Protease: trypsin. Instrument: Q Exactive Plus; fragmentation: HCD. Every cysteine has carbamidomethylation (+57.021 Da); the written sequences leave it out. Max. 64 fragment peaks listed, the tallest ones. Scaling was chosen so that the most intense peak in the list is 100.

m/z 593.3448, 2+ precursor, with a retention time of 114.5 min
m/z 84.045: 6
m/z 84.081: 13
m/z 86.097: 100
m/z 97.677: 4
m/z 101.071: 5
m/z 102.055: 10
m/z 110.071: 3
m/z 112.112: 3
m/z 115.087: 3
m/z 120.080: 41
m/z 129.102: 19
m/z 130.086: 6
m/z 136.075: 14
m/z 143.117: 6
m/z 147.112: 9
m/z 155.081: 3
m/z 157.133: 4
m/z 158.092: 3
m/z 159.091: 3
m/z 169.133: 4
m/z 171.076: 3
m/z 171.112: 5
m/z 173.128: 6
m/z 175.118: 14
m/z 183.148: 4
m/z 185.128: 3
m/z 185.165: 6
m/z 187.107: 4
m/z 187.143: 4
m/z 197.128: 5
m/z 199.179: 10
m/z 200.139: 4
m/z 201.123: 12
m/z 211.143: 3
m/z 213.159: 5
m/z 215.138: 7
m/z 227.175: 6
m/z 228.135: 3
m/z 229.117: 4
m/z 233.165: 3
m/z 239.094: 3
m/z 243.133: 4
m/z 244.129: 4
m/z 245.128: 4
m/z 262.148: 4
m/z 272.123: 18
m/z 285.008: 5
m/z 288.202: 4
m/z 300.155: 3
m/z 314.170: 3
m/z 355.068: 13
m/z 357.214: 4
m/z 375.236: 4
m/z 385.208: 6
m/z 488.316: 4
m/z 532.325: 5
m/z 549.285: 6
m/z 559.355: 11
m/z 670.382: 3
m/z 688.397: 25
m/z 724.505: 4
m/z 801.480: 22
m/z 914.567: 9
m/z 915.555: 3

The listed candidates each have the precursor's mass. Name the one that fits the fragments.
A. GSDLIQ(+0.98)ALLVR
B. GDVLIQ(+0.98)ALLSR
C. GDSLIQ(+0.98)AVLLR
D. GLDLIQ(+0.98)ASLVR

(B)
Matched b and y ions by option: 1 for A, 10 for B, 2 for C and 2 for D.

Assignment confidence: high, 99%
Peak identities:
| m/z | ion |
|---|---|
| 175.118 | y1 |
| 262.148 | y2 |
| 375.236 | y3 |
| 488.316 | y4 |
| 559.355 | y5 |
| 688.397 | y6 |
| 801.480 | y7 |
| 914.567 | y8 |
| 272.123 | b3 |
| 385.208 | b4 |
| 158.092 | y1-NH3 |
| 670.382 | y6-H2O |
| 244.129 | a3 |
| 357.214 | a4 |
| 157.133 | internal-AL-CO |
| 173.128 | internal-LS-CO |
| 185.128 | internal-AL |
| 185.165 | internal-VL-CO |
| 199.179 | internal-LI-CO |
| 201.123 | internal-LS |
| 213.159 | internal-VL |
| 215.138 | internal-IQ(+0.98)-CO |
| 227.175 | internal-LI |
| 243.133 | internal-IQ(+0.98) |
| 314.170 | internal-IQ(+0.98)A |
| 86.097 | Imm-L/I |